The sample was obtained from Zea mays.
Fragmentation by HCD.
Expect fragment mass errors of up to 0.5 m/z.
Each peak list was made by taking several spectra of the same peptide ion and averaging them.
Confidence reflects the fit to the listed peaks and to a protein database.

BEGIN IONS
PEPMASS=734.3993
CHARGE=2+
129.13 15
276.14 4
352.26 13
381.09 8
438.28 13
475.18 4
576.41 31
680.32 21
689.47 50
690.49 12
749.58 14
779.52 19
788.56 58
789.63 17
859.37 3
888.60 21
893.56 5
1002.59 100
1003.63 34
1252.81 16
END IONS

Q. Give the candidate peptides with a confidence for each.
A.
1. SQIHDVVLVGGSTR, 99%

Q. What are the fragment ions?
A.
y2 276.14
y6 576.41
y7 689.47
y8 788.56
y10 1002.59
y12 1252.81
b6 680.32
b7 779.52
a4 438.28
y7 13C 690.49
y8 13C 789.63
y10 13C 1003.63

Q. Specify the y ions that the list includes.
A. y2, y6, y7, y8, y10 and y12.

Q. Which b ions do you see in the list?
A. b6 and b7.